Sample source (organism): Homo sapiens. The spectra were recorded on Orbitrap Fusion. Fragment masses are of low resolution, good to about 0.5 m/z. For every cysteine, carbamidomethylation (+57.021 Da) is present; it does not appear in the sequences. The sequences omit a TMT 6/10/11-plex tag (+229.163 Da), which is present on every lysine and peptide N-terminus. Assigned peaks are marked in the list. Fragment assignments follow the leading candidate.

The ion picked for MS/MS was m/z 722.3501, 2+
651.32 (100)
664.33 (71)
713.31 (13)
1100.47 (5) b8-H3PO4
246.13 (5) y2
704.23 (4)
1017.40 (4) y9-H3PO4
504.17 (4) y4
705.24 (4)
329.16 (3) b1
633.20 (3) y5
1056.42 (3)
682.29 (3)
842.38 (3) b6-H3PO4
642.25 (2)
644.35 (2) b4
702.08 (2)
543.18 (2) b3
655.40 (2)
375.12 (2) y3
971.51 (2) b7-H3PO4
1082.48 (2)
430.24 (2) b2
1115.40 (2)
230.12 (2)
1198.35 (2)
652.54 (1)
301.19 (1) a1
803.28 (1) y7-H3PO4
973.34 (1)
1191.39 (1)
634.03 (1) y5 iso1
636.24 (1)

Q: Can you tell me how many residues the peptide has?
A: Residues: 10.

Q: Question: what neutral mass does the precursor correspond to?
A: From (m/z − 1.00728) × 2 we get 1442.686 Da.

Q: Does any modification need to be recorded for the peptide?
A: The answer is yes: phosphorylation on S5.

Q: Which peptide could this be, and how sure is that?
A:
1. VTLTS(ph)EEEAR | 98%

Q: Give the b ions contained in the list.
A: b1, b2, b3 and b4.